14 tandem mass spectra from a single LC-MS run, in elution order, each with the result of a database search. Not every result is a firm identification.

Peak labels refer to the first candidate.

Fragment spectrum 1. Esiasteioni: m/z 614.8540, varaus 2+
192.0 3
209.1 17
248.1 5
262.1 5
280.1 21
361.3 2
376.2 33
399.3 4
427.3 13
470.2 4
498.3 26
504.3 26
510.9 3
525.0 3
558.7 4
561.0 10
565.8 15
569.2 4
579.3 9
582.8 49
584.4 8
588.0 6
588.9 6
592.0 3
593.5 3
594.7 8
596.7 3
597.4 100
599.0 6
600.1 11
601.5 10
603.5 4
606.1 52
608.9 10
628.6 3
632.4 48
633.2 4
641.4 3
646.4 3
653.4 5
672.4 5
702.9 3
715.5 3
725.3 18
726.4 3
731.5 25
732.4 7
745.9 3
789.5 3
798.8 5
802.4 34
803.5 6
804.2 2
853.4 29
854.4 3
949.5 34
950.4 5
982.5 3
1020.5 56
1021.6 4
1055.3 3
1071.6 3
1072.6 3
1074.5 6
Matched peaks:
| m/z | ion |
|---|---|
| 376.2 | y1 |
| 504.3 | y2 |
| 632.4 | y3 |
| 731.5 | y4 |
| 802.4 | y5 |
| 949.5 | y6 |
| 1020.5 | y7 |
| 510.9 | y7++ |
| 209.1 | b2 |
| 280.1 | b3 |
| 427.3 | b4 |
| 498.3 | b5 |
| 597.4 | b6 |
| 725.3 | b7 |
| 853.4 | b8 |
| 262.1 | b3-H2O |
| 470.2 | a5 |
| 579.3 | b6-H2O or y8++ |
| 606.1 | p-H2O++ |
| 633.2 | y3 13C |
| 726.4 | b7 13C |
| 732.4 | y4 13C |
| 803.5 | y5 13C |
| 854.4 | b8 13C |
| 950.4 | y6 13C |
| 1021.6 | y7 13C |
Best hit: AHAFAVQQK(+229.16) (prob. 99%)
Calculated mass: 1227.6927 Da | Precursor mass error: +0.6 ppm | Protein's organism: Homo sapiens

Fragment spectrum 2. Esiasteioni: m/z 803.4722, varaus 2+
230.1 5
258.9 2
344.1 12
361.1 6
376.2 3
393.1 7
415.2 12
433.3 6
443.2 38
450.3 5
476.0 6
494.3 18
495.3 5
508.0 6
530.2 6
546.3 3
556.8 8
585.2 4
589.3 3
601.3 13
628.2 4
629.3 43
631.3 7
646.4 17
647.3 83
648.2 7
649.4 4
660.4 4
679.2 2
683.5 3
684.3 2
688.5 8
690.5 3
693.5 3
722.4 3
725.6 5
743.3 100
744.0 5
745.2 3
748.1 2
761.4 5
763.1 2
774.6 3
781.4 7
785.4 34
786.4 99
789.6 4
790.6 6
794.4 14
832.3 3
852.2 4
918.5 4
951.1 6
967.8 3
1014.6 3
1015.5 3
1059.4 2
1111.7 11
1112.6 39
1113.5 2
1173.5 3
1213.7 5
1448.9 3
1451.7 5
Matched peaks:
| m/z | ion |
|---|---|
| 376.2 | y1 |
| 433.3 | y2 |
| 546.3 | y3 |
| 683.5 | y4 |
| 1014.6 | y7 |
| 1111.7 | y8 |
| 494.3 | b2 |
| 688.5 | b4 |
| 785.4 | b5 |
| 415.2 | y2-H2O |
| 660.4 | a4 |
| 495.3 | b2 13C |
Best hit: (+229.16)-YTPPPHHIGK(+229.16) selected as M+1 (prob. 90%)
Calculated mass: 1603.9240 Da | Protein's organism: Homo sapiens

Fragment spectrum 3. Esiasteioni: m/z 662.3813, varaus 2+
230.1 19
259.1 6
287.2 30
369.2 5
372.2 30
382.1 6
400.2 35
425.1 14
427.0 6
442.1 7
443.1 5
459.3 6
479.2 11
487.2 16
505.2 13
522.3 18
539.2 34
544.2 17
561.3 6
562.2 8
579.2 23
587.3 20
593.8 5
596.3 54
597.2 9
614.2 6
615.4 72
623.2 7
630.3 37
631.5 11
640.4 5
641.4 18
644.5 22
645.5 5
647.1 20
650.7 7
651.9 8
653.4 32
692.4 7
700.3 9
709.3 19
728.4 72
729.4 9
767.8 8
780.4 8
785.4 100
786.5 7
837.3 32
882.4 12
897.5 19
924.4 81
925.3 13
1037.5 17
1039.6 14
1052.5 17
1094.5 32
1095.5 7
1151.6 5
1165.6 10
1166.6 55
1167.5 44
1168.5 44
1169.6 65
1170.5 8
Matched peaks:
| m/z | ion |
|---|---|
| 442.1 | y4 |
| 539.2 | y5 |
| 596.3 | y6 |
| 709.3 | y7 |
| 780.4 | y8 |
| 837.3 | y9 |
| 924.4 | y10 |
| 1037.5 | y11 |
| 287.2 | b1 |
| 400.2 | b2 |
| 487.2 | b3 |
| 544.2 | b4 |
| 615.4 | b5 |
| 728.4 | b6 |
| 785.4 | b7 |
| 882.4 | b8 |
| 1052.5 | b10 |
| 425.1 | y4-NH3 |
| 522.3 | y5-NH3 |
| 579.2 | y6-NH3 |
| 692.4 | y7-NH3 |
| 382.1 | b2-H2O |
| 259.1 | a1 |
| 372.2 | a2 |
| 459.3 | a3 |
| 587.3 | a5 |
| 653.4 | p-H2O++ |
| 729.4 | b6 13C |
| 786.5 | b7 13C |
| 925.3 | y10 13C |
Best hit: (+229.16)-GISGAIGPP(+15.99)GPR (prob. 70%)

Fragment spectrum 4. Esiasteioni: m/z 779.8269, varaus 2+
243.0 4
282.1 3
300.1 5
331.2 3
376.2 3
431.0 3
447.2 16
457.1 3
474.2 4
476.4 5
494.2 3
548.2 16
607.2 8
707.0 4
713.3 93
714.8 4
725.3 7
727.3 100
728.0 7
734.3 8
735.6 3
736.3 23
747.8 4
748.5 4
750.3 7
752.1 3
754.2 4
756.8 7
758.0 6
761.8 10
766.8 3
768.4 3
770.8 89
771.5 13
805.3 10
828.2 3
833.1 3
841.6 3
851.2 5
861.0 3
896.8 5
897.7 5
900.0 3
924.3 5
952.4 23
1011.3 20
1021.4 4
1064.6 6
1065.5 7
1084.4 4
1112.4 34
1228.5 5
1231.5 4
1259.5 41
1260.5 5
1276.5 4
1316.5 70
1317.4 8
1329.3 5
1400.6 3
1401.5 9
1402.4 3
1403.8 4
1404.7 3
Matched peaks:
| m/z | ion |
|---|---|
| 243.0 | y2 |
| 300.1 | y3 |
| 607.2 | y5 |
| 754.2 | y6 |
| 1011.3 | y8 |
| 548.2 | b3 |
| 805.3 | b5 |
| 952.4 | b6 |
| 1259.5 | b8 |
| 1316.5 | b9 |
| 727.3 | b10++ |
| 282.1 | y3-H2O |
| 736.3 | y6-H2O |
| 1084.4 | a7 |
| 1231.5 | a8 |
| 447.2 | y4 or b2 |
| 1112.4 | y9 or b7 |
| 770.8 | p-H2O++ |
| 771.5 | p-NH3++ |
| 1260.5 | b8 13C |
| 1317.4 | b9 13C |
Best hit: (+229.16)-GC(+57.02)TPC(+57.02)FC(+57.02)FGHS (prob. 99%)
Calculated mass: 1557.6366 Da | Precursor mass error: +1.7 ppm | Protein's organism: Homo sapiens

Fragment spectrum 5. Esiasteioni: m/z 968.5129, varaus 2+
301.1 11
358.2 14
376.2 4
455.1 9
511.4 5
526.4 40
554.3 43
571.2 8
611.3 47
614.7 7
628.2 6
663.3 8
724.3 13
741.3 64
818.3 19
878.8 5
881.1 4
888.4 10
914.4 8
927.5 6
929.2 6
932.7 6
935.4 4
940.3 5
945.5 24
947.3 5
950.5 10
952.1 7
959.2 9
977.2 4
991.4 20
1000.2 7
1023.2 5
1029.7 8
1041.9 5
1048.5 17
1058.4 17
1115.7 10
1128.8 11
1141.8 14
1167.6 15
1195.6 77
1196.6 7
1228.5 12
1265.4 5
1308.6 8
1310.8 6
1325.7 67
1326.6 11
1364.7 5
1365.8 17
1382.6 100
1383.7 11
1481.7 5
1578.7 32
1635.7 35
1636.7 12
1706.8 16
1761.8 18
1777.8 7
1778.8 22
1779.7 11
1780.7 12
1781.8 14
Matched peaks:
| m/z | ion |
|---|---|
| 571.2 | y5 |
| 628.2 | y6 |
| 741.3 | y7 |
| 888.4 | y8 |
| 945.5 | y9 |
| 1058.4 | y10 |
| 1115.7 | y11 |
| 1228.5 | y12 |
| 614.7 | y12++ |
| 1325.7 | y13 |
| 663.3 | y13++ |
| 1382.6 | y14 |
| 1481.7 | y15 |
| 1578.7 | y16 |
| 1635.7 | y17 |
| 818.3 | y17++ |
| 301.1 | b1 |
| 358.2 | b2 |
| 455.1 | b3 |
| 554.3 | b4 |
| 611.3 | b5 |
| 991.4 | b9 |
| 1048.5 | b10 |
| 1195.6 | b11 |
| 1365.8 | b13 |
| 1761.8 | b17 |
| 724.3 | y7-NH3 |
| 927.5 | y9-H2O |
| 1364.7 | y14-H2O |
| 526.4 | a4 |
| 1167.6 | a11 |
| 1308.6 | b12 or y13-NH3 |
| 959.2 | p-H2O++ |
| 1196.6 | b11 13C |
| 1326.6 | y13 13C |
| 1383.7 | y14 13C |
| 1636.7 | y17 13C |
Best hit: (+229.16)-AGPVGPP(+15.99)GLGFP(+15.99)GPP(+15.99)GER (prob. 70%)

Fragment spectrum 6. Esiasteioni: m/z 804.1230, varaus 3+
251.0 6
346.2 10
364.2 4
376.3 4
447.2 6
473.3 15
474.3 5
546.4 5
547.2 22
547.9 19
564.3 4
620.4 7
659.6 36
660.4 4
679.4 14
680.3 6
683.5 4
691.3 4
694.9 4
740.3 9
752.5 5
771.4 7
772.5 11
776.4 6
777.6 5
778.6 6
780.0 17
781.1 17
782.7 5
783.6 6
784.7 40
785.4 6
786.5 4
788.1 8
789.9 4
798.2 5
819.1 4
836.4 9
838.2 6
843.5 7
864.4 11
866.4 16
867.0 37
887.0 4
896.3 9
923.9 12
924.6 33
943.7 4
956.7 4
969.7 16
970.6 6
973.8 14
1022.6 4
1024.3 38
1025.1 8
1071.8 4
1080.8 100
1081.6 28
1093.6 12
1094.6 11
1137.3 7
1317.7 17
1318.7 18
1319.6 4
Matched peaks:
| m/z | ion |
|---|---|
| 376.3 | y1 |
| 473.3 | y2 |
| 620.4 | y3 |
| 836.4 | y5 |
| 1022.6 | y6 |
| 1317.7 | y9 |
| 659.6 | y9++ |
| 838.2 | y10++ |
| 866.4 | y11++ |
| 923.9 | y12++ |
| 973.8 | y13++ |
| 1024.3 | y14++ |
| 1080.8 | y15++ |
| 1137.3 | y16++ |
| 251.0 | b2 |
| 364.2 | b3 |
| 564.3 | b5 |
| 679.4 | b6 |
| 1093.6 | b8 |
| 547.2 | b8++ |
| 694.9 | b11++ |
| 788.1 | b12++ |
| 896.3 | b14++ |
| 969.7 | b15++ |
| 346.2 | b3-H2O |
| 447.2 | b4-H2O |
| 546.4 | b5-H2O |
| 887.0 | b14-H2O++ |
| 474.3 | y2 13C |
| 680.3 | b6 13C |
Best hit: HIITVDGK(+229.16)PPTWSEFPK(+229.16) (prob. 99%)
Calculated mass: 2409.3462 Da | Precursor mass error: +0.4 ppm | Protein's organism: Homo sapiens

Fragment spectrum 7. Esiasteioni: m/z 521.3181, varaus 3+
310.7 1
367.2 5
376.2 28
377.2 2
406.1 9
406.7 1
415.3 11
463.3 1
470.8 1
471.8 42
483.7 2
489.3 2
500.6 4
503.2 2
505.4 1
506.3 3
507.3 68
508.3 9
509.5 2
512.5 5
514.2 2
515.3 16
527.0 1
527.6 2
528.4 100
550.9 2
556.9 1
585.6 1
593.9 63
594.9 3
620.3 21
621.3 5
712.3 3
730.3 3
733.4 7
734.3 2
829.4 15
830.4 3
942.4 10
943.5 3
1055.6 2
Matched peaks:
| m/z | ion |
|---|---|
| 376.2 | y1 |
| 507.3 | y2 |
| 620.3 | y3 |
| 733.4 | y4 |
| 367.2 | y4++ |
| 730.3 | b5 |
| 829.4 | b6 |
| 415.3 | b6++ |
| 942.4 | b7 |
| 471.8 | b7++ |
| 1055.6 | b8 |
| 528.4 | b8++ |
| 593.9 | b9++ |
| 712.3 | b5-H2O |
| 406.1 | b6-H2O++ |
| 377.2 | y1 13C |
| 508.3 | y2 13C |
| 621.3 | y3 13C |
| 734.3 | y4 13C |
| 830.4 | b6 13C |
| 943.5 | b7 13C |
Best hit: (+229.16)-AVDQSVLLMK(+229.16) (prob. 99%)
Calculated mass: 1560.9315 Da | Precursor mass error: +0.6 ppm

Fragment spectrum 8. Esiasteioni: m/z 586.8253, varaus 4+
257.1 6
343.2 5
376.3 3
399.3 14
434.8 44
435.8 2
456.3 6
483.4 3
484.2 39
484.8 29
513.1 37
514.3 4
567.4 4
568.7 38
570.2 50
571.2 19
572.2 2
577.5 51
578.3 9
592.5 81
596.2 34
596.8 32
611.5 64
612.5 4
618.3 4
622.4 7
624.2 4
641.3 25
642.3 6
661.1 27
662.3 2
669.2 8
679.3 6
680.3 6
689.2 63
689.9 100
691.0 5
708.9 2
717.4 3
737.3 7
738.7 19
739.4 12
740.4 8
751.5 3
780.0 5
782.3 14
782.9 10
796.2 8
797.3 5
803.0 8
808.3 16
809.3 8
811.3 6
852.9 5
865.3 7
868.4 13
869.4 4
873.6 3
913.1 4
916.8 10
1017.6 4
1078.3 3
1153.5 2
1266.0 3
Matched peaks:
| m/z | ion |
|---|---|
| 513.1 | y5 |
| 641.3 | y7 |
| 811.3 | y9 |
| 596.2 | y13++ |
| 661.1 | y14++ |
| 689.2 | y15++ |
| 738.7 | y16++ |
| 803.0 | y18++ |
| 669.2 | b5 |
| 868.4 | b8 |
| 434.8 | b8++ |
| 484.2 | b9++ |
| 1153.5 | b11 |
| 577.5 | b11++ |
| 796.2 | b16++ |
| 624.2 | y7-NH3 |
| 737.3 | y8-NH3 |
| 570.2 | y6 or b4 |
| 916.8 | y21++ or b19++ |
| 642.3 | y7 13C |
| 869.4 | b8 13C |
Best hit: (+229.16)-GLP(+15.99)GVAGAVGEP(+15.99)GPLGIAGPP(+15.99)GAR (prob. 70%)

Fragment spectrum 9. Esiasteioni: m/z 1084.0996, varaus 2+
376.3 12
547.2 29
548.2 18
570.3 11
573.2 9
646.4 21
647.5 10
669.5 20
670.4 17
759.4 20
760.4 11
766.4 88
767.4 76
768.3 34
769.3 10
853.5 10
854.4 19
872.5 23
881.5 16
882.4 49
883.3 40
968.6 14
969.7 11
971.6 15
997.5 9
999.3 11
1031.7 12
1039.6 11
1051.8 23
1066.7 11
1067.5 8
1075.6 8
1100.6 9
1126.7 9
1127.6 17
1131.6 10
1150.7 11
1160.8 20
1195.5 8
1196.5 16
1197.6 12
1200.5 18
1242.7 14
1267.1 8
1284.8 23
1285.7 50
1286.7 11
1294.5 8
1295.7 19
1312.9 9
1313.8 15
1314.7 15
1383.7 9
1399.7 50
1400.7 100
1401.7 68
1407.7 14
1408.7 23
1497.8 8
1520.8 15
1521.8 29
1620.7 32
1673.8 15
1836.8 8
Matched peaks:
| m/z | ion |
|---|---|
| 376.3 | y1 |
| 547.2 | y3 |
| 646.4 | y4 |
| 759.4 | y5 |
| 872.5 | y6 |
| 971.6 | y7 |
| 1100.6 | y8 |
| 1285.7 | y10 |
| 1400.7 | y11 |
| 1673.8 | y13 |
| 1836.8 | y14 |
| 882.4 | b5 |
| 1196.5 | b8 |
| 1295.7 | b9 |
| 1408.7 | b10 |
| 1521.8 | b11 |
| 1620.7 | b12 |
| 1383.7 | y11-NH3 |
| 854.4 | a5 or y6-H2O |
| 647.5 | y4 13C |
| 760.4 | y5 13C |
| 1197.6 | b8 13C |
| 1286.7 | y10 13C |
| 1401.7 | y11 13C |
Best hit: (+229.16)-TYSWDNAQ(+0.98)VLLVGNK(+229.16) (prob. 80%); or (+229.16)-TYSWDNAQ(+0.98)VILVGNK(+229.16) (prob. 5%)

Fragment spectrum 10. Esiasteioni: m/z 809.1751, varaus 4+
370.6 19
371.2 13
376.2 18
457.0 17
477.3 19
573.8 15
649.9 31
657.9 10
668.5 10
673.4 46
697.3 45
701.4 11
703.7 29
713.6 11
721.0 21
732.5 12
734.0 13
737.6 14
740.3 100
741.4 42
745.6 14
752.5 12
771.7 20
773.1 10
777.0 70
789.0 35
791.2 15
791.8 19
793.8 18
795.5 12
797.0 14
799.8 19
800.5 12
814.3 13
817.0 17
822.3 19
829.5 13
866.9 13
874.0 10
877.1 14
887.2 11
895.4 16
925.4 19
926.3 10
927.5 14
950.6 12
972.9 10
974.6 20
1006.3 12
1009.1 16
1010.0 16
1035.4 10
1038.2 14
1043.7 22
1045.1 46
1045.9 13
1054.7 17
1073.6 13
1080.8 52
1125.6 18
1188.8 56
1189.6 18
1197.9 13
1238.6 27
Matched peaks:
| m/z | ion |
|---|---|
| 740.3 | y6 |
| 1073.6 | y9 |
| 1006.3 | y19++ |
| 1054.7 | y20++ |
| 732.5 | b4 |
| 895.4 | b5 |
| 1125.6 | b7 |
| 752.5 | b11++ |
| 1045.1 | b17++ |
| 1080.8 | b18++ |
| 1197.9 | b20++ |
| 1188.8 | b20-H2O++ |
| 741.4 | y6 13C |
Best hit: (+229.16)-IILYYTEPGSHVSQEAAAFSVPVMTHR selected as M+1 (prob. 75%)

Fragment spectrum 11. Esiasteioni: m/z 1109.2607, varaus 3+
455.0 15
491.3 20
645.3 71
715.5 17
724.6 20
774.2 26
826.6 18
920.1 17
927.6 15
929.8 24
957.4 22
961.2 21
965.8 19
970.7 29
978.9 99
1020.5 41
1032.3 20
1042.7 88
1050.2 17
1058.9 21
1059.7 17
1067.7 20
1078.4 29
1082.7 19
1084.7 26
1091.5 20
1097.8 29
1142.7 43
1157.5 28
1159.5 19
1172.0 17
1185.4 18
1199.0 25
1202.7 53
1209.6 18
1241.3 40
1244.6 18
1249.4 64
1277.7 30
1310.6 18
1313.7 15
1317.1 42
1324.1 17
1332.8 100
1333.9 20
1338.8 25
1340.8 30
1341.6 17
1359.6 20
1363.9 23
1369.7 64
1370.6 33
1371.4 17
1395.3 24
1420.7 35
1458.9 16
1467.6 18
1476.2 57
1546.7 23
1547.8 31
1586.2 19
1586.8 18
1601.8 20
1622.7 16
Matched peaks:
| m/z | ion |
|---|---|
| 491.3 | y2 |
| 1157.5 | y7 |
| 1369.7 | y9 |
| 645.3 | b4 |
| 774.2 | b5 |
| 978.9 | b14++ |
| 1142.7 | b17++ |
| 1199.0 | b18++ |
| 1476.2 | b22++ |
| 1042.7 | y13++ or y6 |
| 1370.6 | y9 13C |
Best hit: (+229.16)-SVNDQ(+0.98)PSGNLPFLK(+229.16)PDDIQYFDK(+229.16) (prob. 25%); or (+229.16)-SVNDQPSGN(+0.98)LPFLK(+229.16)PDDIQYFDK(+229.16) (prob. 25%); or (+229.16)-SVNDQPSGNLPFLK(+229.16)PDDIQYFDK(+229.16) selected as M+1 (prob. 5%); or (+229.16)-SVN(+0.98)DQPSGNLPFLK(+229.16)PDDIQYFDK(+229.16) (prob. 5%)

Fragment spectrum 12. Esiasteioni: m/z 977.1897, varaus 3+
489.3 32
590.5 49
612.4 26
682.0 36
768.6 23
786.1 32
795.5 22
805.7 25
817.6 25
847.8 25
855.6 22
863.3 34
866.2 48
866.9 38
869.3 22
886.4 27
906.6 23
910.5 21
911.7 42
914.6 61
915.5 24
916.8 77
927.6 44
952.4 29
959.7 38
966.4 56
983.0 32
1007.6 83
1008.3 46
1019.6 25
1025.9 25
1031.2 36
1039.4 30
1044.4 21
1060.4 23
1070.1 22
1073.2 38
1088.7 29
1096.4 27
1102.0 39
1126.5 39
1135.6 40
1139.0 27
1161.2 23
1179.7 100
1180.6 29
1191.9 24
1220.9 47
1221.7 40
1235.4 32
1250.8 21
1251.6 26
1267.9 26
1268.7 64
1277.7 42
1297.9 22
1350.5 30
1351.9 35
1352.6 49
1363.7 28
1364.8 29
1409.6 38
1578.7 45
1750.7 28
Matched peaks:
| m/z | ion |
|---|---|
| 489.3 | y2 |
| 1179.7 | y8 |
| 1250.8 | y9 |
| 1351.9 | y10 |
| 817.6 | y14++ |
| 910.5 | y15++ |
| 1007.6 | y17++ |
| 1352.6 | b10 |
| 1409.6 | b11 |
| 1220.9 | b21++ |
| 1096.4 | b19-H2O++ |
| 1161.2 | b20-H2O++ |
| 590.5 | y3 or y8++ |
| 1180.6 | y8 13C |
Best hit: (+229.16)-APPYQEPPWGGPATAPYSLETLK(+229.16) selected as M+1 (prob. 95%)
Calculated mass: 2927.5475 Da | Protein's organism: Homo sapiens

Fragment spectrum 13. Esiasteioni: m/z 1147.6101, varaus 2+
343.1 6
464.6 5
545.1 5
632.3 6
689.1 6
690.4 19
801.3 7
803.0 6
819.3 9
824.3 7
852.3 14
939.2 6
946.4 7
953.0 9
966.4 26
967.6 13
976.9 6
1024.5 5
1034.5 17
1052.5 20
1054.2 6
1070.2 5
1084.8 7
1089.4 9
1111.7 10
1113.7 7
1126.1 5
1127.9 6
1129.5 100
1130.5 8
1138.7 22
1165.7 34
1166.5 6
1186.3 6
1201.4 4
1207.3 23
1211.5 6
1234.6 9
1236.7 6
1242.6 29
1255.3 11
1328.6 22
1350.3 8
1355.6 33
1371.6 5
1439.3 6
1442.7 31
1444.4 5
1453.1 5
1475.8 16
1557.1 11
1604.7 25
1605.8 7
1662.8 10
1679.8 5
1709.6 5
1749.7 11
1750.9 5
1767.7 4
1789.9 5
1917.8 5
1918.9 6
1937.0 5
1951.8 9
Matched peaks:
| m/z | ion |
|---|---|
| 690.4 | y4 |
| 819.3 | y5 |
| 966.4 | y6 |
| 1129.5 | y7 |
| 1242.6 | y8 |
| 1355.6 | y9 |
| 1442.7 | y10 |
| 1662.8 | y12 |
| 1749.7 | y13 |
| 1951.8 | y14 |
| 343.1 | b1 |
| 632.3 | b3 |
| 852.3 | b5 |
| 1052.5 | b7 |
| 1165.7 | b8 |
| 1328.6 | b9 |
| 1475.8 | b10 |
| 1604.7 | b11 |
| 1789.9 | b13 |
| 1918.9 | b14 |
| 801.3 | y5-H2O |
| 1034.5 | b7-H2O |
| 824.3 | a5 |
| 1024.5 | a7 |
| 1138.7 | p-H2O++ |
| 967.6 | y6 13C |
| 1130.5 | y7 13C |
| 1166.5 | b8 13C |
| 1750.9 | y13 13C |
Best hit: (+229.16)-LW(+15.99)SGYSLLYFEGQEK(+229.16) (prob. 90%)
Calculated mass: 2293.2036 Da | Precursor mass error: +0.9 ppm | Protein's organism: Homo sapiens

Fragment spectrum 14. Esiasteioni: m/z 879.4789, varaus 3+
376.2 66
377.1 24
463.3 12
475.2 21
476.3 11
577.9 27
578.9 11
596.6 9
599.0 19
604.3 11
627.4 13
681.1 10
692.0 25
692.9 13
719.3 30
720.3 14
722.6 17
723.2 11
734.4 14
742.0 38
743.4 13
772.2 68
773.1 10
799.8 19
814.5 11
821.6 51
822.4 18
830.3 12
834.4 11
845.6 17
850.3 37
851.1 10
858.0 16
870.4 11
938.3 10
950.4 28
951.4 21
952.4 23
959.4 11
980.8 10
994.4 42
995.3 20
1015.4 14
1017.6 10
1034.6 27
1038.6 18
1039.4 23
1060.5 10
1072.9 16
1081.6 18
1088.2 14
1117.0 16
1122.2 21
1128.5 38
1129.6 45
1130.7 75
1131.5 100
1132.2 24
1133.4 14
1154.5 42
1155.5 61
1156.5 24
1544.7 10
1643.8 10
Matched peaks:
| m/z | ion |
|---|---|
| 376.2 | y1 |
| 475.2 | y2 |
| 719.3 | y4 |
| 850.3 | y5 |
| 994.4 | y7 |
| 1154.5 | y20++ |
| 830.3 | b6 |
| 1015.4 | b8 |
| 1128.5 | b9 |
| 722.6 | b12++ |
| 772.2 | b13++ |
| 821.6 | b14++ |
| 959.4 | b17++ |
| 1130.7 | b20++ |
| 870.4 | b7-NH3 |
| 604.3 | y3 or b10-H2O++ |
| 377.1 | y1 13C |
| 720.3 | y4 13C |
| 851.1 | y5 13C |
| 995.3 | y7 13C |
Best hit: (+229.16)-VNAAMNGQLPFAVVGSMDEVK(+229.16) selected as M+1 (prob. 85%)
Calculated mass: 2634.3915 Da | Protein's organism: Homo sapiens

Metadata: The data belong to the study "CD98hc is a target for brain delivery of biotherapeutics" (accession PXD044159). Material from Homo sapiens was analysed. Digestion enzyme: trypsin. Instrument: Orbitrap Fusion; fragmentation: CID. Fragment masses are of low resolution, good to about 0.5 m/z.